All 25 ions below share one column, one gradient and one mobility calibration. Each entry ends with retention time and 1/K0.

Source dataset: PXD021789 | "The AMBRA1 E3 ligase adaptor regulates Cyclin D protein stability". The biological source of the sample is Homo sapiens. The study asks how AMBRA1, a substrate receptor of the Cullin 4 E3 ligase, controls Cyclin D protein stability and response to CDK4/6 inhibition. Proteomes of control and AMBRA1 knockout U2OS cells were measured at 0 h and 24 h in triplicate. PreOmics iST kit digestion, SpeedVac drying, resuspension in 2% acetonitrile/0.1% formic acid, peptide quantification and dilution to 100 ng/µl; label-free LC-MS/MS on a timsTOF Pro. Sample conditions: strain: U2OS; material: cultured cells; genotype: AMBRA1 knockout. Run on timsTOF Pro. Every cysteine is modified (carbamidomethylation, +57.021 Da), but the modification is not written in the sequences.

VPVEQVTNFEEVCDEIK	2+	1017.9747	23.6	1.178
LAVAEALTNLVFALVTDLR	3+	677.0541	47.2	0.947
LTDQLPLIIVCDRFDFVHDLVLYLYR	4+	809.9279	44.7	0.898
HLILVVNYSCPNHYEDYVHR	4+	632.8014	20.5	0.880
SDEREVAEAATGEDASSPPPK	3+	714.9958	10.5	0.981
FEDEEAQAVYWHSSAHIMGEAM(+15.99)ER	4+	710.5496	20.4	0.952
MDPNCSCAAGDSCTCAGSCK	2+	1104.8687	6.8	1.186
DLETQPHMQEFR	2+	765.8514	14.1	1.025
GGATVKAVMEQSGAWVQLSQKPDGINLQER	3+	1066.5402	42.8	1.091
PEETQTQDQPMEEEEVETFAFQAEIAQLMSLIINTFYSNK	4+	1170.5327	47.2	1.084
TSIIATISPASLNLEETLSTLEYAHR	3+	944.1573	36.9	1.114
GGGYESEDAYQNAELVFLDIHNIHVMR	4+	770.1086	31.2	0.982
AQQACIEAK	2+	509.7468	0.0	0.853
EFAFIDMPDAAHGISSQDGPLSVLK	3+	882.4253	32.5	0.976
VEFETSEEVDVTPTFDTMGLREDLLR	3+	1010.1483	30.5	1.082
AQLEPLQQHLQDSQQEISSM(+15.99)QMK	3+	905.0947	19.1	1.003
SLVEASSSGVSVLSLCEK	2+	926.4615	24.8	1.141
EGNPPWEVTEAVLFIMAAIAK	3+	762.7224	47.1	1.009
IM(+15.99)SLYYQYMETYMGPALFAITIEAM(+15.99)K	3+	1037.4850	42.9	1.220
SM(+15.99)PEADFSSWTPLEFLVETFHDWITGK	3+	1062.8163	47.1	1.083
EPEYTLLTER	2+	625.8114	18.0	0.942
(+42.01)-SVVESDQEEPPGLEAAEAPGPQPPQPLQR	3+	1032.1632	47.0	1.229
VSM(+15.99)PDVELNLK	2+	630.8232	17.8	0.954
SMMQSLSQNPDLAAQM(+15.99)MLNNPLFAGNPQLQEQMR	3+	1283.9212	35.6	1.182
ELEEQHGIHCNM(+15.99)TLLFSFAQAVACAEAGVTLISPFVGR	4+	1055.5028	44.1	1.007